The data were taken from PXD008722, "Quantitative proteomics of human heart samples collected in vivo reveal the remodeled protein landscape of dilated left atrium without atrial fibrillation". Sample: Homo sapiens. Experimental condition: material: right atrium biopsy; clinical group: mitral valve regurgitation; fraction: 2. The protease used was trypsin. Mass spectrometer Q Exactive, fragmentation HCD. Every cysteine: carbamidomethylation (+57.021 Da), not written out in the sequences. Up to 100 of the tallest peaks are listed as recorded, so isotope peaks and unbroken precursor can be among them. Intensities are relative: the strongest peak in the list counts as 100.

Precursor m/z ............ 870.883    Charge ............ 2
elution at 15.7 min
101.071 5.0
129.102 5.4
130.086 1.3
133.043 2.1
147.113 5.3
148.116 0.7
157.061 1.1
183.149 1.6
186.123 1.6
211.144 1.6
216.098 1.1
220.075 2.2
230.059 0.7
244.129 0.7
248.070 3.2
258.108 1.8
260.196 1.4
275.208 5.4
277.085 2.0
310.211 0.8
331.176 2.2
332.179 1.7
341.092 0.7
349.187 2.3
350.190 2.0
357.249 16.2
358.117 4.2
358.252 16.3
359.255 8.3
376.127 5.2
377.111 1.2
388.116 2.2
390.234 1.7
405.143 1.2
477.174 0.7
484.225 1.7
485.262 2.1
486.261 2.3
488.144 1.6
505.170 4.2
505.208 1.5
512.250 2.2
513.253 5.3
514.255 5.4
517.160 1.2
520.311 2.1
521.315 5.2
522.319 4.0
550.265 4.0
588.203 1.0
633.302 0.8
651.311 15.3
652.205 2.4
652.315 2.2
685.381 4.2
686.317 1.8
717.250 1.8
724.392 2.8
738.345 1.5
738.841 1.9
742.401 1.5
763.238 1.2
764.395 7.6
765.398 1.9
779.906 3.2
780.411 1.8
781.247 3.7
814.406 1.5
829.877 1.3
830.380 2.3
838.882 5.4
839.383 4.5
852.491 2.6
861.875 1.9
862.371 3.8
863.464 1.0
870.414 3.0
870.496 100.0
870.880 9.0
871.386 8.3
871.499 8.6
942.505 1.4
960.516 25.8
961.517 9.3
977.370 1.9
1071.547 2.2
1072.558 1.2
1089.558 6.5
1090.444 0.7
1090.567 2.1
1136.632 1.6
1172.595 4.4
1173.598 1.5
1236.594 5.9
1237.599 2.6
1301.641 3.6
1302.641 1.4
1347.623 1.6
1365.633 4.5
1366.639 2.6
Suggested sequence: CSQEM(ox)EPVITCDKK
Match probability: 99%
Modifications: oxidation on M5
Molecular formula: C69H117N19O27S3
Matched intensity: 49%
Backbone bonds with an ion: 12 of 13
Precursor neutral mass: 1739.751 Da
Residues the ladder does not order: C1-S2
Ion assignments:
mz,ion
147.113,y1
275.208,y2
390.234,y3
550.265,y4
651.311,y5
764.395,y6
863.464,y7
960.516,y8
1089.558,y9
1236.594,y10
1365.633,y11
248.070,b2
376.127,b3
505.170,b4
652.205,b5
781.247,b6
977.370,b8
1090.444,b9
129.102,y1-H2O
130.086,y1-NH3
633.302,y5-H2O
942.505,y8-H2O
1071.547,y9-H2O
1172.595,y10-CH4SO
1301.641,y11-CH4SO
1347.623,y11-H2O
738.345,y12-H2O++
738.841,y12-NH3++
230.059,b2-H2O
358.117,b3-H2O
488.144,b4-NH3
588.203,b5-CH4SO
717.250,b6-CH4SO
763.238,b6-H2O
133.043,a1
220.075,a2
477.174,a4
838.882,p-CH4SO++
861.875,p-H2O++
862.371,p-NH3++
870.880,p++
216.098,int. SQ
244.129,int. DK
258.108,int. QE
277.085,int. EM(ox)
310.211,int. PVI
377.111,int. TCD
405.143,int. QEM(ox)
505.208,int. TCDK
686.317,int. PVITCD
101.071,imm Q
148.116,y1 isotope
652.315,y5 isotope
765.398,y6 isotope
839.383,p-CH4SO++ isotope
871.386,p++ isotope
961.517,y8 isotope
1072.558,y9-H2O isotope
1090.567,y9 isotope
1173.598,y10-CH4SO isotope
1237.599,y10 isotope
1302.641,y11-CH4SO isotope
1366.639,y11 isotope